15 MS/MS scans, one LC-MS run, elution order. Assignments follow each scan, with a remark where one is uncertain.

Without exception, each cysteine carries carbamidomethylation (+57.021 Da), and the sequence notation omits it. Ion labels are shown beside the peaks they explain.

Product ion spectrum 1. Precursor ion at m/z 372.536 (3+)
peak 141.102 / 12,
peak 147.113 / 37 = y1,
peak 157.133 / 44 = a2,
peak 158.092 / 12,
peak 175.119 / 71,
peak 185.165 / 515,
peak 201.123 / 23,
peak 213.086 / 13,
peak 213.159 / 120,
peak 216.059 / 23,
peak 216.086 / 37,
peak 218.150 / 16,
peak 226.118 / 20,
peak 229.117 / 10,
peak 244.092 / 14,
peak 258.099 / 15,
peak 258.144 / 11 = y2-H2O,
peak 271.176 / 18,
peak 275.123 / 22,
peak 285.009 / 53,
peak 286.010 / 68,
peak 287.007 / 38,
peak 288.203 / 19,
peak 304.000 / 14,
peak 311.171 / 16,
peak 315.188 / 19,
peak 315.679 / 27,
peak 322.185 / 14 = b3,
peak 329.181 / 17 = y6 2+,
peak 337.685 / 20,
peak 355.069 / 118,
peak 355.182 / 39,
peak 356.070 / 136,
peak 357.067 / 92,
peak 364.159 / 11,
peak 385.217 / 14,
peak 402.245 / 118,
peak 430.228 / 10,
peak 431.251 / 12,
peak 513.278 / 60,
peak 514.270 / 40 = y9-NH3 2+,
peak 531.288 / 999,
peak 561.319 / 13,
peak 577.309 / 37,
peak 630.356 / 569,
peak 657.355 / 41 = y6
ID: AIHHPNVAEK (unlikely); or VLEDQQNIR picked at isotope +1 (unlikely)
More than one sequence is compatible with the scan.
Measured neutral mass: 1114.586 Da

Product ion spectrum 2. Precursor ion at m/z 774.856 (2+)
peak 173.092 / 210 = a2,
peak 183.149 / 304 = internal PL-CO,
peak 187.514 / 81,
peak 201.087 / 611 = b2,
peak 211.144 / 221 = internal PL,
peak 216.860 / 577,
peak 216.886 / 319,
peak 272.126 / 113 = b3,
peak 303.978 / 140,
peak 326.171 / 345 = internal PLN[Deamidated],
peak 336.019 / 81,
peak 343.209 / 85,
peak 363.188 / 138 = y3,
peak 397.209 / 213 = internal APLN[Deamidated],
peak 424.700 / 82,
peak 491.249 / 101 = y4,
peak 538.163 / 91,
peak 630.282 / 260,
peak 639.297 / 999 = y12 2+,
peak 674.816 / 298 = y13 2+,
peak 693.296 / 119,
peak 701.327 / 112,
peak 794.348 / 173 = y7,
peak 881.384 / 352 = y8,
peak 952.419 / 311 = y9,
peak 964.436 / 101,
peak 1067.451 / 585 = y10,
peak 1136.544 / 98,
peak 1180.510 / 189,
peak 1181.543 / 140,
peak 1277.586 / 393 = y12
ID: AEAPLN[Deamidated]ASTSDQSEK (confident)
Monoisotopic mass: 1547.6951 Da
Cleavages seen: 8 of 14
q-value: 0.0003
Measured neutral mass: 1547.697 Da
Order taken from the database: A1-E2, P4-L5, T9-D11, S13-K15

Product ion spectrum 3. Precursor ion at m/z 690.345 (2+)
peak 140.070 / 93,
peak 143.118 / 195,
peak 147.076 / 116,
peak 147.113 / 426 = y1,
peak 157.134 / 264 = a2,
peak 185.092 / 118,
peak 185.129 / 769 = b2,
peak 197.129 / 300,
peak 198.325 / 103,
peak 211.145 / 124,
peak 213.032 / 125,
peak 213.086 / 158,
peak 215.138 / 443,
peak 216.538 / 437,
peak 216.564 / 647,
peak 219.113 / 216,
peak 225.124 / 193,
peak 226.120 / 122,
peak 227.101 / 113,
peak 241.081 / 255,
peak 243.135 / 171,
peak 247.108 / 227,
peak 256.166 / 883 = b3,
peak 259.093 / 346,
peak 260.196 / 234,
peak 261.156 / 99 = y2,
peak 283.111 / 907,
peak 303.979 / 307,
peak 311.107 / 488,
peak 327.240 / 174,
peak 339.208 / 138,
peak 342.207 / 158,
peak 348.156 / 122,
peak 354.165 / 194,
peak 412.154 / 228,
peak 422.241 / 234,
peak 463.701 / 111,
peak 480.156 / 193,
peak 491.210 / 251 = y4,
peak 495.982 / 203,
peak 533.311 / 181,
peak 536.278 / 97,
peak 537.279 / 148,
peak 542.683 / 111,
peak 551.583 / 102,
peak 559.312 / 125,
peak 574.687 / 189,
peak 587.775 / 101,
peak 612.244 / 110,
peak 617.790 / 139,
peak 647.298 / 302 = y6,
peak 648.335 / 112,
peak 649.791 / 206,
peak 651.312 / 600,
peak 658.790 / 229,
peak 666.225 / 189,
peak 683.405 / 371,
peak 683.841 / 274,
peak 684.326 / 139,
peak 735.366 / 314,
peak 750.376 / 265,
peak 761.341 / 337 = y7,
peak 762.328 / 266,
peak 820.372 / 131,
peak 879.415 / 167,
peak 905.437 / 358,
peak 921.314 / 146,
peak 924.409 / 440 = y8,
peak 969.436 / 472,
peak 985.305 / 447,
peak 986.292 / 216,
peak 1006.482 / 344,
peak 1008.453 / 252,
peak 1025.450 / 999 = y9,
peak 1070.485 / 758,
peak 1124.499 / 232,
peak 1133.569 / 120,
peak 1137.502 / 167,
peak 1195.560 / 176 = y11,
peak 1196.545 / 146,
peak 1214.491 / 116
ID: LAAVTYNGVDN[Deamidated]NK (likely); or LAAVTYNGVDNN[Deamidated]K (unlikely)
The doubt is over which residue is modified.
Measured neutral mass: 1378.675 Da

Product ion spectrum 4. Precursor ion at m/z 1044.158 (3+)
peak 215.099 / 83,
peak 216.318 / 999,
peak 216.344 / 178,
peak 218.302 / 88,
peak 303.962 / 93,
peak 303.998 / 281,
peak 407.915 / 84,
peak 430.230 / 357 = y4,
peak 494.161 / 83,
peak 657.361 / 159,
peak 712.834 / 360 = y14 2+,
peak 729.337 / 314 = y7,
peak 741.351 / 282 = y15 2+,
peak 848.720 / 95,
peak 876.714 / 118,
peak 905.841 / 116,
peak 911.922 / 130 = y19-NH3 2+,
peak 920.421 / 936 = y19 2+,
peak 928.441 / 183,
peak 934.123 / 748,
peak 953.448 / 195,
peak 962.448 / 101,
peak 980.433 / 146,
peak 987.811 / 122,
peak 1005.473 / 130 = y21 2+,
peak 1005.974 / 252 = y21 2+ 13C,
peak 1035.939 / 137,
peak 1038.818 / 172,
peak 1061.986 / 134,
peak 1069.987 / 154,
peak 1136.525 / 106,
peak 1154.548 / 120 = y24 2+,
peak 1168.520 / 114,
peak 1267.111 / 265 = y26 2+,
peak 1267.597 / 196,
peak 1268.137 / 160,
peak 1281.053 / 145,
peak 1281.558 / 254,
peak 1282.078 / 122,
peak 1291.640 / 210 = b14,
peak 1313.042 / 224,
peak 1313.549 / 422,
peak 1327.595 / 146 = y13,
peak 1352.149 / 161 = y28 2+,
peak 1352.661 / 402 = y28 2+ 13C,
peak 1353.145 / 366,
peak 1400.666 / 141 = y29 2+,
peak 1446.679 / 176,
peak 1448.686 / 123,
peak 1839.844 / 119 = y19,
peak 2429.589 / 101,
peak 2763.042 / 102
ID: GDTGPP[Oxidation]GPQGLQGLP[Oxidation]GTSGPP[Oxidation]GENGKP[Oxidation]GEP[Oxidation]GP[Oxidation]K (unlikely)
Measured neutral mass: 3129.452 Da

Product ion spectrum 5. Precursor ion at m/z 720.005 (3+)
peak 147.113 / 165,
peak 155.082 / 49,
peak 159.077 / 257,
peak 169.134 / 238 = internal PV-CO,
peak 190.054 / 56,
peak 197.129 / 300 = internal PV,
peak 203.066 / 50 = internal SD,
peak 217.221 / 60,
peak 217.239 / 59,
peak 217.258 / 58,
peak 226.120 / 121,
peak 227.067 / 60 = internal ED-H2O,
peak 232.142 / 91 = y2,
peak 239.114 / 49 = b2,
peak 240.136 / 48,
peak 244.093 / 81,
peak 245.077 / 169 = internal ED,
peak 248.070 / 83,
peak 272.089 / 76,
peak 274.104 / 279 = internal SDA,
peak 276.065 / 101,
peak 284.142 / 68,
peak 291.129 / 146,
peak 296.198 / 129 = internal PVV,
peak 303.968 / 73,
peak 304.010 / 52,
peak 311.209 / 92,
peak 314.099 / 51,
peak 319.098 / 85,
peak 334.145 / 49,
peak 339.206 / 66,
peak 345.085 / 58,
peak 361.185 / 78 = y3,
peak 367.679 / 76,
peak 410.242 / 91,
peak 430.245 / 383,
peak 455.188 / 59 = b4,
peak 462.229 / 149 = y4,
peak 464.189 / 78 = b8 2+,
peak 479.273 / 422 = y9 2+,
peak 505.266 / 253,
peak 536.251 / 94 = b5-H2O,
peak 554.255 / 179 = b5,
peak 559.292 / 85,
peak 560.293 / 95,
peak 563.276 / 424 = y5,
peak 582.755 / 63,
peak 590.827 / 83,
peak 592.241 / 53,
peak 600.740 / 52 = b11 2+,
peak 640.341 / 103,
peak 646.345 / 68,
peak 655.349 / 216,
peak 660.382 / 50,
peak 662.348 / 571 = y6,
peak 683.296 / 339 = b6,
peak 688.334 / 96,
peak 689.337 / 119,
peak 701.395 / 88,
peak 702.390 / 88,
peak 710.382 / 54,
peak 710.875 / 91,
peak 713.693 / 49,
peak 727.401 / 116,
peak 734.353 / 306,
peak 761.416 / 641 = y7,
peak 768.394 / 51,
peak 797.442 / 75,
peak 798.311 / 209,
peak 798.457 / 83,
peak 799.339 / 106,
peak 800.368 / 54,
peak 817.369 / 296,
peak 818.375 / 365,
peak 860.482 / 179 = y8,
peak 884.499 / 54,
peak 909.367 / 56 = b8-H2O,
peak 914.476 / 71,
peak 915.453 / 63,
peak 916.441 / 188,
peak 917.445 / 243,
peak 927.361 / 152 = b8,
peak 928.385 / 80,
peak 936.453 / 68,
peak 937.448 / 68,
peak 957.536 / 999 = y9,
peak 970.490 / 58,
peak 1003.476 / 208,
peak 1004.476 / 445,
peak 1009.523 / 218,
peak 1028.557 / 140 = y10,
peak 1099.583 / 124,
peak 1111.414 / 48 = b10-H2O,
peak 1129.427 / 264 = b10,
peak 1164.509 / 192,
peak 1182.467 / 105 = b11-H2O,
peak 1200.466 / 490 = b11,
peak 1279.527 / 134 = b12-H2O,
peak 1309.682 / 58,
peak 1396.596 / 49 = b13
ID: HTESVEDESDAPVVVTTEGR picked at isotope +1 (confident)
Monoisotopic mass: 2155.9869 Da
Cleavages seen: 14 of 19
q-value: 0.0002
Measured neutral mass: 2156.993 Da (M+1 peak)
Order taken from the database: H1-T2, E3-S4, D7-E8, S9-D10, G19-R20

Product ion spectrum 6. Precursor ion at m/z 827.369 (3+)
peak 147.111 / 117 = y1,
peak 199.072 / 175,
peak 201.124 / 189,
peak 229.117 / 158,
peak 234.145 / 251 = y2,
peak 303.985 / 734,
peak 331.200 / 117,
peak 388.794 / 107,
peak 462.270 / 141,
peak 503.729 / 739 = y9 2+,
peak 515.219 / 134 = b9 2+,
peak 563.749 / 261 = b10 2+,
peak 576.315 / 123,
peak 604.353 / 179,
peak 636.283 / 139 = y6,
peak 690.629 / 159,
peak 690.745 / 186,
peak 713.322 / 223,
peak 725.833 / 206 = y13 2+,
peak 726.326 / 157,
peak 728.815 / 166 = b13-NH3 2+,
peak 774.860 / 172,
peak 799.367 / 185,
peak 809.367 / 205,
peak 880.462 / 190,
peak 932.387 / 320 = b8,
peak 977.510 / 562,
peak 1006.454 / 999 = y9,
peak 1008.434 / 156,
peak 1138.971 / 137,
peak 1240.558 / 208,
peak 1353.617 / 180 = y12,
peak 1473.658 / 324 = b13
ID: DSSGNWREPPPSYPCIETGDSK picked at isotope +1 (probable)
Monoisotopic mass: 2478.0758 Da
Cleavages seen: 7 of 21
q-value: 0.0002
Measured neutral mass: 2479.085 Da (M+1 peak)
Order taken from the database: D1-E8, P11-Y13, P14-I16, E17-D20

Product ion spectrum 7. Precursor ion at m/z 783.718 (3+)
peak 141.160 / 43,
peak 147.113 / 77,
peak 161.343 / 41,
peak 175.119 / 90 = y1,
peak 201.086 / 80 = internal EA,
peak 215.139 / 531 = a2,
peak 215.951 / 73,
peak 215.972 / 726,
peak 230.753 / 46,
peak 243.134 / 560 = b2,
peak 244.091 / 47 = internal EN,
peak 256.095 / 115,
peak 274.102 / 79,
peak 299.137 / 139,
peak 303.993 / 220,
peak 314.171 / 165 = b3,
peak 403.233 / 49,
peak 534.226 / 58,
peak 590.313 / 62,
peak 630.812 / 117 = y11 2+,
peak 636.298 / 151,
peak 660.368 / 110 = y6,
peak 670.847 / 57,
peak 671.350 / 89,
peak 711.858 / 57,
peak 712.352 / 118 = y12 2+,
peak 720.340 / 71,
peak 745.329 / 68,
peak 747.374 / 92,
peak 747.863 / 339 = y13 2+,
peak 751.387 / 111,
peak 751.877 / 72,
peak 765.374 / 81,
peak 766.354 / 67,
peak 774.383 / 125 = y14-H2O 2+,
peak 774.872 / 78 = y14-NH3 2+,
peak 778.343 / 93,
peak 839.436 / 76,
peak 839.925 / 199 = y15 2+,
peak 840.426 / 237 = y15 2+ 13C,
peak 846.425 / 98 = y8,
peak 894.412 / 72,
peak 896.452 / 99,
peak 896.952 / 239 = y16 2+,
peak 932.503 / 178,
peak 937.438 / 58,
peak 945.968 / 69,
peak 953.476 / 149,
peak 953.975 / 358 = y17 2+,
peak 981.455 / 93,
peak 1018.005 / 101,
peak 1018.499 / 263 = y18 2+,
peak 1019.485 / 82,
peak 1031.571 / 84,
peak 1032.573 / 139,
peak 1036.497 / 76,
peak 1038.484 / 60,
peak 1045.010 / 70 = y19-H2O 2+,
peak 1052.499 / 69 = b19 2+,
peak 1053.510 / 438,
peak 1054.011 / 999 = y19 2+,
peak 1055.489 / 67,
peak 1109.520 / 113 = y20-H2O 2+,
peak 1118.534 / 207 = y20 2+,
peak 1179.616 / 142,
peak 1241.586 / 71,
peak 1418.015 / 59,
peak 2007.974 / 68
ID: LEAENNLAAYRQ[Deamidated]EADEATLAR (probable); or LEAENN[Deamidated]LAAYRQEADEATLAR (unlikely)
The doubt is over which residue is modified.
Monoisotopic mass: 2348.1244 Da
Cleavages seen: 13 of 20
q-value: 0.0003
Measured neutral mass: 2348.132 Da
Order taken from the database: L7-A8, R11-E13, A14-D15, E16-L19

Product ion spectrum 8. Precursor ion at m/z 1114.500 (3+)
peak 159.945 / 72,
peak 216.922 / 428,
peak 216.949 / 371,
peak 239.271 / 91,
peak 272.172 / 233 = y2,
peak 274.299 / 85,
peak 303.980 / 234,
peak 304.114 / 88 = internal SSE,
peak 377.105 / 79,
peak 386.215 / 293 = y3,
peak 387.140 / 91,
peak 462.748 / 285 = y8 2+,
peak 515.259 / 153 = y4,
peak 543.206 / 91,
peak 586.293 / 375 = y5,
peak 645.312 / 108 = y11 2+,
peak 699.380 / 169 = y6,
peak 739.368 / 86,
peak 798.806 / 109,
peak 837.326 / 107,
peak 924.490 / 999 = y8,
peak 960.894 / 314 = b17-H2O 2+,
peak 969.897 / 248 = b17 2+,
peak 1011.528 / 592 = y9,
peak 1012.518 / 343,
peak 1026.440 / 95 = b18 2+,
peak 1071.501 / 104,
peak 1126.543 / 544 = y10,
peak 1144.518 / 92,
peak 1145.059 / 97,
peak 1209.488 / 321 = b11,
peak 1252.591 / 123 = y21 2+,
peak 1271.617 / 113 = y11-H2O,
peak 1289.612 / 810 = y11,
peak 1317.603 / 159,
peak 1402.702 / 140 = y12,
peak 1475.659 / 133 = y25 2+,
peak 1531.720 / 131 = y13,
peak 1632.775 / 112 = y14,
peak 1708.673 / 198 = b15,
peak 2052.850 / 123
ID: SSSESTEESERPCEITEIYDSPQIAENPR picked at isotope +1 (confident)
Monoisotopic mass: 3339.4685 Da
Cleavages seen: 15 of 28
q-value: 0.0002
Measured neutral mass: 3340.478 Da (M+1 peak)
Order taken from the database: S1-E4, S5-E8, S9-R11, P12-I15, P22-Q23, P28-R29

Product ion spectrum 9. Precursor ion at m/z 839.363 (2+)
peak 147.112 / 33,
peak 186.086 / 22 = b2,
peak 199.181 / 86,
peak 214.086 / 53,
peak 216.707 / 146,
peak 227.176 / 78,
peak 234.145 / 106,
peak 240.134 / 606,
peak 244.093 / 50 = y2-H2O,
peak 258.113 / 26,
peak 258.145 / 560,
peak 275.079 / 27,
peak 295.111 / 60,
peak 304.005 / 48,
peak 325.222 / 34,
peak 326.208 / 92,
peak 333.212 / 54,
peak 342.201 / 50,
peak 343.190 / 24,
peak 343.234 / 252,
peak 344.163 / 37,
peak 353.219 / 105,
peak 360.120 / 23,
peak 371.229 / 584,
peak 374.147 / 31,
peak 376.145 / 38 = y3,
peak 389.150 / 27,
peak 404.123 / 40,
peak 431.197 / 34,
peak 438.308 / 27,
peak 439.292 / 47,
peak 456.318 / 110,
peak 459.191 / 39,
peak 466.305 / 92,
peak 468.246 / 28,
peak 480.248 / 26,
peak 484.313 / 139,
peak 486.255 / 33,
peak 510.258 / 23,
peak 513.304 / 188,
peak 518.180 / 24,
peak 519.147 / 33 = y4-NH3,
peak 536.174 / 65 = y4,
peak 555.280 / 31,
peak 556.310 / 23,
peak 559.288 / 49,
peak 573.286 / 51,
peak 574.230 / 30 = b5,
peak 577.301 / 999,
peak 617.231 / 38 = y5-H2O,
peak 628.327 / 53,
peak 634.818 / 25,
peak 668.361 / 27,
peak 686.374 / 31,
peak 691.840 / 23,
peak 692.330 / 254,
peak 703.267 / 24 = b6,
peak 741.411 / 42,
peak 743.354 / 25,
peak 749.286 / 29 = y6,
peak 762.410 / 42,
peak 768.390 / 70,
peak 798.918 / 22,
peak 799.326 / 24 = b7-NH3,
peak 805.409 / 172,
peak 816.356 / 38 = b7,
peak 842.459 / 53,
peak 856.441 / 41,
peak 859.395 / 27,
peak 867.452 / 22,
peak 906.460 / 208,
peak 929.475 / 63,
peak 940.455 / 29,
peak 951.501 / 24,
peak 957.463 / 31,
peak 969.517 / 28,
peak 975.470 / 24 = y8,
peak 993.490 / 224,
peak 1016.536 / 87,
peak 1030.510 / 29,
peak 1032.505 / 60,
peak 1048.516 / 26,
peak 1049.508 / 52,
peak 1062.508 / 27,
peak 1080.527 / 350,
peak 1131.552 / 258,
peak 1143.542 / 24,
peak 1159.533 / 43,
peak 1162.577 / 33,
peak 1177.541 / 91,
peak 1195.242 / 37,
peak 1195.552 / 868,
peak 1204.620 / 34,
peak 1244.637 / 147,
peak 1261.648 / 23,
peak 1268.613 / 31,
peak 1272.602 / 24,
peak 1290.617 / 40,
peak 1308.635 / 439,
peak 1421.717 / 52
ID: GQCDLELINVCNEN (possible)
Measured neutral mass: 1676.711 Da

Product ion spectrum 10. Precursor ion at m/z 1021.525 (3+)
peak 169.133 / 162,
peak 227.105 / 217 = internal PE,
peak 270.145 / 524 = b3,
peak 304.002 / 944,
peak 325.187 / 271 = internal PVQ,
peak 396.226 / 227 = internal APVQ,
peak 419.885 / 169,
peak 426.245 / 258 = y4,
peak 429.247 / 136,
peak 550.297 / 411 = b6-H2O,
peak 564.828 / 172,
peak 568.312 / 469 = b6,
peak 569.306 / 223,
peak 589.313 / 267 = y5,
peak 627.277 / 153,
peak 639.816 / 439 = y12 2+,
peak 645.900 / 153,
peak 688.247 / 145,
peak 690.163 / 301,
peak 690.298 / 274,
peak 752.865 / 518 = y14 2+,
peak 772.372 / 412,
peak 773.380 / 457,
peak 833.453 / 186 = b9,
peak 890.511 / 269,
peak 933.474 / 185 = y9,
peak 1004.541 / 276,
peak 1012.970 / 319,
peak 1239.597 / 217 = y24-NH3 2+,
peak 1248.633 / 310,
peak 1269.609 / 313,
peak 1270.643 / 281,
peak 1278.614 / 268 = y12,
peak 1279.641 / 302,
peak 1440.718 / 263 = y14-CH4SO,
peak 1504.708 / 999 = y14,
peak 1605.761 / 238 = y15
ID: TAPVQAPPAPVVVTETPEPTM[Oxidation]TSGVYRPPG (likely); or TAPVQAPPAPVVVTETPEP[Oxidation]TMTSGVYRPPG (unlikely)
The doubt is over which residue is modified.
Measured neutral mass: 3061.553 Da

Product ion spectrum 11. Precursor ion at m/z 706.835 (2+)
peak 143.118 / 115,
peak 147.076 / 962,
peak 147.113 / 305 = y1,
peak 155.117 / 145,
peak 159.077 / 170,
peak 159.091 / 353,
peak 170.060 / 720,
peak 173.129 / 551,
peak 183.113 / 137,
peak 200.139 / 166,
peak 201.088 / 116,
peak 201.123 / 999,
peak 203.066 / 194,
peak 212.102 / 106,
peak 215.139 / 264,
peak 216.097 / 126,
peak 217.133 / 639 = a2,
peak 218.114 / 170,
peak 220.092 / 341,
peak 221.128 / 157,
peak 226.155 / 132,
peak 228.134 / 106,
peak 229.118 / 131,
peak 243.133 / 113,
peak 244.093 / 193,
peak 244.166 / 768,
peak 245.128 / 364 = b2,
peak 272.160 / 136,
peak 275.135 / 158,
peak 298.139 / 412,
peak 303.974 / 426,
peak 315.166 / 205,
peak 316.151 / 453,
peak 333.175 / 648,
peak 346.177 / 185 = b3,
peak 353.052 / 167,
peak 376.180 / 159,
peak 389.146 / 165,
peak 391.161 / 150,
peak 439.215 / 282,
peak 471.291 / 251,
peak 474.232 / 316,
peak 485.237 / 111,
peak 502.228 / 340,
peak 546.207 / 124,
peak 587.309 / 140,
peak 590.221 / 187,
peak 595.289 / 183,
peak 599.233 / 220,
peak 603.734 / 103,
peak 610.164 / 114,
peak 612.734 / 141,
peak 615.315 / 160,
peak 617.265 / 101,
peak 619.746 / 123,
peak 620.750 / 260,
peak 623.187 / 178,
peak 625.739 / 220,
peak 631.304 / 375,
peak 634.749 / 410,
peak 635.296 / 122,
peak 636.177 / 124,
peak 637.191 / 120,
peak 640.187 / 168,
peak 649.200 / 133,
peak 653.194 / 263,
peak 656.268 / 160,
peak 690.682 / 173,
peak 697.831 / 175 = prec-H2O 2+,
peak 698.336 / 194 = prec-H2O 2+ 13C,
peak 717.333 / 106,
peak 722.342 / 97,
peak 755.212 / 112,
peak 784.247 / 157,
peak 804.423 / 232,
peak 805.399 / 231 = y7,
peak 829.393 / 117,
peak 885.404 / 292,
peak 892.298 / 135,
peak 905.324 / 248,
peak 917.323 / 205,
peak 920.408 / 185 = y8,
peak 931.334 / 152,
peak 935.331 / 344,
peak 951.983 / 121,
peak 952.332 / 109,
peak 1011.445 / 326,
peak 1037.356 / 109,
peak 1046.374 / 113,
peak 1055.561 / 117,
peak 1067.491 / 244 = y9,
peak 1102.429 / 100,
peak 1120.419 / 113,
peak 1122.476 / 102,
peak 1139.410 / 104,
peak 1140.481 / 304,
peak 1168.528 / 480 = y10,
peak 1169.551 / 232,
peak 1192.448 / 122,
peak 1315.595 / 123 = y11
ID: PFTFDLEEASEK (possible)
Measured neutral mass: 1411.655 Da

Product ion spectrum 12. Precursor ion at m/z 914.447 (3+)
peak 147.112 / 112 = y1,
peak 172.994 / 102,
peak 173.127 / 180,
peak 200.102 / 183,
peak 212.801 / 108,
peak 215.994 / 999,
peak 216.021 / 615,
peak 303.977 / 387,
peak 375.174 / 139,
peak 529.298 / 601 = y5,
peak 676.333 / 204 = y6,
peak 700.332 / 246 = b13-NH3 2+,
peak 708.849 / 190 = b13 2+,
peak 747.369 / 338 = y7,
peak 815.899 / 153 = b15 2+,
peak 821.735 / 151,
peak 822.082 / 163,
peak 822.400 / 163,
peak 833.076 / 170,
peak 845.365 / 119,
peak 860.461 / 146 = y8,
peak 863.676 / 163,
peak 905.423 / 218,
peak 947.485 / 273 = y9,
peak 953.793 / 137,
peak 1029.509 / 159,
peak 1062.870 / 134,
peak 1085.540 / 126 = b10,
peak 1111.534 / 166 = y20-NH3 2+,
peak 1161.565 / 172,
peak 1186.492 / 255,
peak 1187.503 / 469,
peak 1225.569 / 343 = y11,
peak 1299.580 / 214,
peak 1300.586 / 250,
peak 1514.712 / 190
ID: ASQSQLFHSVTETVDYSLAM[Oxidation]PGEVK picked at isotope +1 (probable)
Monoisotopic mass: 2739.3062 Da
Cleavages seen: 10 of 24
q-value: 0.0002
Measured neutral mass: 2740.319 Da (M+1 peak)
Order taken from the database: A1-V10, T11-T13, P21-V24

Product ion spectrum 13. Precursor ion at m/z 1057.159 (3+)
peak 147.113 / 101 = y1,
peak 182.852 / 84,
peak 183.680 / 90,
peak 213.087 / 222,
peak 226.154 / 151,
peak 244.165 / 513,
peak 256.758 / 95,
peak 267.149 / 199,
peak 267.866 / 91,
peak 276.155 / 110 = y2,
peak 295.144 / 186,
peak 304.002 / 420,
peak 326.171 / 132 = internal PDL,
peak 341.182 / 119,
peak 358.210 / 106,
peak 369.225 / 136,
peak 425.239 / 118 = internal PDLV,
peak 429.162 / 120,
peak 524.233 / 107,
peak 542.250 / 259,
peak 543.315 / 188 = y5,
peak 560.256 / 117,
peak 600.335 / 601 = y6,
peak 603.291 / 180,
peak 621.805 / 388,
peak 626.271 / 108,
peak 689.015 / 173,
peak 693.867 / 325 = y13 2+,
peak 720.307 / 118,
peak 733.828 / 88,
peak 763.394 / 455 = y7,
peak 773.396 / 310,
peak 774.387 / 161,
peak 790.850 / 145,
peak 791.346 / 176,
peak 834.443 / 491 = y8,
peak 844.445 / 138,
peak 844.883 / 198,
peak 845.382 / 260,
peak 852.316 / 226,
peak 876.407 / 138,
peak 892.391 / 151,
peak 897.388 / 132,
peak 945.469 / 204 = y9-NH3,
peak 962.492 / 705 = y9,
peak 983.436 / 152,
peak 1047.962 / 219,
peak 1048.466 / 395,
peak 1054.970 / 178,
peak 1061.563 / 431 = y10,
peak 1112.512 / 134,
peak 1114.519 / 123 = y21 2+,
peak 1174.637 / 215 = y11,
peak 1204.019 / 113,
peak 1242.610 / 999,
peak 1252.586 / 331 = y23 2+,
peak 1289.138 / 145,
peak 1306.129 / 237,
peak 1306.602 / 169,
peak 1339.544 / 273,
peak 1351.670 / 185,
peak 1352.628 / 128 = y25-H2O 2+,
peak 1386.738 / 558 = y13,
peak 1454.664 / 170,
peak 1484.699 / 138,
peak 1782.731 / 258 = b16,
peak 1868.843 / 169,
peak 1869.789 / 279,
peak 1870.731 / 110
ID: DSPFM[Oxidation]AYIHPASGDYNPDLVQAYGPGLEK picked at isotope +1 (likely); or DSP[Oxidation]FMAYIHPASGDYNPDLVQAYGPGLEK picked at isotope +1 (unlikely)
The doubt is over which residue is modified.
Measured neutral mass: 3168.455 Da (M+1 peak)

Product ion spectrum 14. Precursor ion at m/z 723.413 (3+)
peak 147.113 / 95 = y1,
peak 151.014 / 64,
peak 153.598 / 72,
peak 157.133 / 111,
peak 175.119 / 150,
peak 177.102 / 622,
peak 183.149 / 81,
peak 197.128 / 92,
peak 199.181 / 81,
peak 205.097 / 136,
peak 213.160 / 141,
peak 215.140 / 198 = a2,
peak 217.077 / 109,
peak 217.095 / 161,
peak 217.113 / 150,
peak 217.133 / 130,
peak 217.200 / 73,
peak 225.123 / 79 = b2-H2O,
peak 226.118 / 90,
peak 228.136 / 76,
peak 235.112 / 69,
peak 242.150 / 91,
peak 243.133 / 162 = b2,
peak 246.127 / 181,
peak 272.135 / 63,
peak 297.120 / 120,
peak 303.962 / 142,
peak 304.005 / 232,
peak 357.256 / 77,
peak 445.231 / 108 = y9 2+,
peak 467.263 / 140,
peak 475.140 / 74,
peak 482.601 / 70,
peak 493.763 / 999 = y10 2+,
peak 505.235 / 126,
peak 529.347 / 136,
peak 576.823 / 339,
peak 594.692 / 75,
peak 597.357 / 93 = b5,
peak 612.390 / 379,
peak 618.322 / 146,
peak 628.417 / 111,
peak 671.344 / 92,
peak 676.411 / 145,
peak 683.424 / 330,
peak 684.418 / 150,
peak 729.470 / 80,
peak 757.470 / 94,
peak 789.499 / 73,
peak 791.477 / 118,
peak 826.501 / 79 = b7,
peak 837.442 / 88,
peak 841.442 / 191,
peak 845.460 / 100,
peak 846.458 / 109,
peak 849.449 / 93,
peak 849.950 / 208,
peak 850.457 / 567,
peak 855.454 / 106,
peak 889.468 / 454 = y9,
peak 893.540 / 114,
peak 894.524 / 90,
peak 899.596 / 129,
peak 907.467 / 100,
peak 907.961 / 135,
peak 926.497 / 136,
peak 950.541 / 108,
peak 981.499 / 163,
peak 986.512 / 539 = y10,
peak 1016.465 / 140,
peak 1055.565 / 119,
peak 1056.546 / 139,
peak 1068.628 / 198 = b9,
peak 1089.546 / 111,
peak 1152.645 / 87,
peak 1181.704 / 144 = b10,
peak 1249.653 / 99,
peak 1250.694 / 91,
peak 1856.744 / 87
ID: ELLQLTKLELPPDATSALSK picked at isotope +1 (probable)
Monoisotopic mass: 2166.2148 Da
Cleavages seen: 7 of 19
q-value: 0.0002
Measured neutral mass: 2167.217 Da (M+1 peak)
Order taken from the database: E1-L2, L3-L5, T6-K7, L8-E9, P12-S19

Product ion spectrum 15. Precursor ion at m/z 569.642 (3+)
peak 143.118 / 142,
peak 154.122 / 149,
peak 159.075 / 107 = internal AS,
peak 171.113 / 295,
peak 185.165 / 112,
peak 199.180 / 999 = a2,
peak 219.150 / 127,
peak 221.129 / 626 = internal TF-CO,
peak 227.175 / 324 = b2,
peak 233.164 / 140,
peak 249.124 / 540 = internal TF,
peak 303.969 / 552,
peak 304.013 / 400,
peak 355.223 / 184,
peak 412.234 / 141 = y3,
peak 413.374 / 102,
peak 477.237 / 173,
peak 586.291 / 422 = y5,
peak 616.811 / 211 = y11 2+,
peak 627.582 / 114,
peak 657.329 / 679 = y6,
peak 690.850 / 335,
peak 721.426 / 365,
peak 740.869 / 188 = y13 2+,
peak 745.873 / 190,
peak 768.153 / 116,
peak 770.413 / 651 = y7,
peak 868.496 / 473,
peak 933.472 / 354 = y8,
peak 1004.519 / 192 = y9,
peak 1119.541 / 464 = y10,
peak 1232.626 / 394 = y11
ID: ILTFLDAYLASSHQK (confident)
Monoisotopic mass: 1705.9039 Da
Cleavages seen: 9 of 14
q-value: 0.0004
Measured neutral mass: 1705.904 Da
Order taken from the database: T3-F4, H13-K15

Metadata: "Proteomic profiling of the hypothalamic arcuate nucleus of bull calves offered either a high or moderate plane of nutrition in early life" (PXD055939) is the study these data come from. This sample is of Bos taurus origin. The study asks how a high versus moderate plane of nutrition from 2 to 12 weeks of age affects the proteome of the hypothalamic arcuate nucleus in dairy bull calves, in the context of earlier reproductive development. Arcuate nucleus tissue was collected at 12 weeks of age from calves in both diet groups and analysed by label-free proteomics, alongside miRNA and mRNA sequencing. Sample details: material: hypothalamic arcuate nucleus. Proteolytic enzyme: trypsin. The fragmentation method was HCD, and the measurements were made on Q Exactive HF.